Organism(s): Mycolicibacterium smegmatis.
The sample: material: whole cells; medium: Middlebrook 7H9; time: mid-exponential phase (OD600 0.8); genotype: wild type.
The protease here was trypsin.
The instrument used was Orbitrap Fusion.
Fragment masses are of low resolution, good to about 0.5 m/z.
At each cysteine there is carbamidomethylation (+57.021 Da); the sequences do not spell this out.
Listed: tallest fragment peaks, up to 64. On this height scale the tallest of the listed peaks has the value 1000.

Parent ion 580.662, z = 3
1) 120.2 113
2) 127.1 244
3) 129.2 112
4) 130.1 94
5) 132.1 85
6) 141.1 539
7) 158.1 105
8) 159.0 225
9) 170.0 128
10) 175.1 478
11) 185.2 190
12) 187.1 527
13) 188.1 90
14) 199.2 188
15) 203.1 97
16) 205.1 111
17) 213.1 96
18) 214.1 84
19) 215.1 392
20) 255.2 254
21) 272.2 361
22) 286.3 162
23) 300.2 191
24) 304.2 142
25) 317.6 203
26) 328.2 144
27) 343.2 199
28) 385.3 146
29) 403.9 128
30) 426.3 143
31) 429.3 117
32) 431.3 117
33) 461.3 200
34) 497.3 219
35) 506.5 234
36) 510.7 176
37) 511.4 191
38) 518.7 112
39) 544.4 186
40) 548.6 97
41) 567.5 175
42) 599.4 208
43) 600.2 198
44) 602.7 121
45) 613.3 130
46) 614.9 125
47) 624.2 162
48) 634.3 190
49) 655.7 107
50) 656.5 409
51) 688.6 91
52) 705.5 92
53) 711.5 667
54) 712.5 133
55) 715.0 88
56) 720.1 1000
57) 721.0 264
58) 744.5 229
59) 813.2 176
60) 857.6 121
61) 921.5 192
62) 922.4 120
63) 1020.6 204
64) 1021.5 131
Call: GELSVPEAVAMIVVVAR - 90%
Calculated mass: 1738.9651 Da | Protein: Mycobactin import ATP-binding/permease protein IrtB (irtB, A0R6H7) | Protein's organism: Mycolicibacterium smegmatis | Neutral mass: 1738.964 Da
Peaks accounted for:
1) 120.2 113 [unassigned]
2) 127.1 244 [unassigned]
3) 129.2 112 [unassigned]
4) 130.1 94 [unassigned]
5) 132.1 85 [unassigned]
6) 141.1 539 [unassigned]
7) 158.1 105 [unassigned]
8) 159.0 225 [a2]
9) 170.0 128 [unassigned]
10) 175.1 478 [y1]
11) 185.2 190 [unassigned]
12) 187.1 527 [b2]
13) 188.1 90 [unassigned]
14) 199.2 188 [unassigned]
15) 203.1 97 [unassigned]
16) 205.1 111 [unassigned]
17) 213.1 96 [unassigned]
18) 214.1 84 [unassigned]
19) 215.1 392 [unassigned]
20) 255.2 254 [unassigned]
21) 272.2 361 [a3]
22) 286.3 162 [unassigned]
23) 300.2 191 [b3]
24) 304.2 142 [unassigned]
25) 317.6 203 [unassigned]
26) 328.2 144 [y3-NH3]
27) 343.2 199 [unassigned]
28) 385.3 146 [unassigned]
29) 403.9 128 [unassigned]
30) 426.3 143 [y4-H2O]
31) 429.3 117 [unassigned]
32) 431.3 117 [unassigned]
33) 461.3 200 [unassigned]
34) 497.3 219 [unassigned]
35) 506.5 234 [unassigned]
36) 510.7 176 [unassigned]
37) 511.4 191 [unassigned]
38) 518.7 112 [unassigned]
39) 544.4 186 [unassigned]
40) 548.6 97 [unassigned]
41) 567.5 175 [unassigned]
42) 599.4 208 [b12++]
43) 600.2 198 [unassigned]
44) 602.7 121 [unassigned]
45) 613.3 130 [unassigned]
46) 614.9 125 [unassigned]
47) 624.2 162 [unassigned]
48) 634.3 190 [unassigned]
49) 655.7 107 [unassigned]
50) 656.5 409 [y6]
51) 688.6 91 [unassigned]
52) 705.5 92 [unassigned]
53) 711.5 667 [unassigned]
54) 712.5 133 [unassigned]
55) 715.0 88 [unassigned]
56) 720.1 1000 [unassigned]
57) 721.0 264 [unassigned]
58) 744.5 229 [unassigned]
59) 813.2 176 [unassigned]
60) 857.6 121 [unassigned]
61) 921.5 192 [unassigned]
62) 922.4 120 [unassigned]
63) 1020.6 204 [unassigned]
64) 1021.5 131 [unassigned]